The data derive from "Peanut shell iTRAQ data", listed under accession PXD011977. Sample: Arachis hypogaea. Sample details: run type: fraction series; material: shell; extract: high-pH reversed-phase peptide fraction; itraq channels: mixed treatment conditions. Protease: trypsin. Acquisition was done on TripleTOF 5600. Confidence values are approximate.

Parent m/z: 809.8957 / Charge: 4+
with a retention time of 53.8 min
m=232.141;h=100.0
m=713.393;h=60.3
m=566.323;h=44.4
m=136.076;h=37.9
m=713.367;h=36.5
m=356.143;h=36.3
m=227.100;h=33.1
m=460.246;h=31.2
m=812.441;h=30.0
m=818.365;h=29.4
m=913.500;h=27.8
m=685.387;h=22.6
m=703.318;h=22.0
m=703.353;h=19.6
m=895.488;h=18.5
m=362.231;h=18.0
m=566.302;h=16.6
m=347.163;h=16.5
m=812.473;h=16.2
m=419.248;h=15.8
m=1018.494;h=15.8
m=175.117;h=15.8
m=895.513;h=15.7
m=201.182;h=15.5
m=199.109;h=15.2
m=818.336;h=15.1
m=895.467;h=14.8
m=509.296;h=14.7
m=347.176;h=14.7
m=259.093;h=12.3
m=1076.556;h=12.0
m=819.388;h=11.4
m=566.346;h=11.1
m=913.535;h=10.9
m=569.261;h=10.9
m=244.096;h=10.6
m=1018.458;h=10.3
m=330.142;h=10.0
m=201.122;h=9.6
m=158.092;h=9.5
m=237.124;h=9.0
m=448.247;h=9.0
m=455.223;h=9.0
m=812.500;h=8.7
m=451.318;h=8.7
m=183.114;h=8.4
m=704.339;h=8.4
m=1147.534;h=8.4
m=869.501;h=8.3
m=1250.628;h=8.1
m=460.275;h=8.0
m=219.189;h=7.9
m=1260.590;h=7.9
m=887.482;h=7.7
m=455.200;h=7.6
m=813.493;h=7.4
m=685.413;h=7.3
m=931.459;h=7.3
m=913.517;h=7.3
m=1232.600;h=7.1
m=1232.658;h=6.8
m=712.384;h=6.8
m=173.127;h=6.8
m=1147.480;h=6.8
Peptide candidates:
1. [+304.2054]-GFGFVTYSSPEEVNSAIESLDGADLN[+0.9840]GR [99%]
Modified residues: an iTRAQ 8-plex tag on the N-terminus and deamidation on N26
Elemental formula: C134[13C]7H214N35[15N]O51
Calculated monoisotopic mass: 3235.5464 Da
Share of listed intensity explained: 57%
From protein: RRM domain-containing protein (Ahy_A02g005501, A0A445E6X1)
Protein positions: 226-253
Precursor neutral mass: 3235.554 Da
Residues whose order the peaks leave open: P10-A16, D21-D24
Peaks accounted for:
m=232.141;h=100.0 (y2)
m=713.393;h=60.3 (b4)
m=566.323;h=44.4 (b3)
m=136.076;h=37.9 (Y immonium)
m=713.367;h=36.5 (?)
m=356.143;h=36.3 (int(PEE))
m=227.100;h=33.1 (int(PE))
m=460.246;h=31.2 (y4)
m=812.441;h=30.0 (?)
m=818.365;h=29.4 (y8)
m=913.500;h=27.8 (?)
m=685.387;h=22.6 (?)
m=703.318;h=22.0 (?)
m=703.353;h=19.6 (?)
m=895.488;h=18.5 (b6-H2O)
m=362.231;h=18.0 (b1)
m=566.302;h=16.6 (?)
m=347.163;h=16.5 (y3)
m=812.473;h=16.2 (b5)
m=419.248;h=15.8 (?)
m=1018.494;h=15.8 (y10)
m=175.117;h=15.8 (y1)
m=895.513;h=15.7 (?)
m=201.182;h=15.5 (?)
m=199.109;h=15.2 (int(PE-CO))
m=818.336;h=15.1 (?)
m=895.467;h=14.8 (?)
m=509.296;h=14.7 (b2)
m=347.176;h=14.7 (?)
m=259.093;h=12.3 (int(EE))
m=1076.556;h=12.0 (b7)
m=819.388;h=11.4 (?)
m=566.346;h=11.1 (?)
m=913.535;h=10.9 (?)
m=569.261;h=10.9 (?)
m=244.096;h=10.6 (?)
m=1018.458;h=10.3 (?)
m=330.142;h=10.0 (y3-NH3)
m=201.122;h=9.6 (int(VT))
m=158.092;h=9.5 (y1-NH3)
m=237.124;h=9.0 (?)
m=448.247;h=9.0 (?)
m=455.223;h=9.0 (?)
m=812.500;h=8.7 (?)
m=451.318;h=8.7 (?)
m=183.114;h=8.4 (int(VT-H2O))
m=704.339;h=8.4 (?)
m=1147.534;h=8.4 (y11)
m=869.501;h=8.3 (?)
m=1250.628;h=8.1 (b9)
m=460.275;h=8.0 (?)
m=219.189;h=7.9 (?)
m=1260.590;h=7.9 (y12)
m=887.482;h=7.7 (?)
m=455.200;h=7.6 (?)
m=813.493;h=7.4 (?)
m=685.413;h=7.3 (?)
m=931.459;h=7.3 (y9)
m=913.517;h=7.3 (b6)
m=1232.600;h=7.1 (?)
m=1232.658;h=6.8 (?)
m=712.384;h=6.8 (?)
m=173.127;h=6.8 (int(VT-CO))
m=1147.480;h=6.8 (?)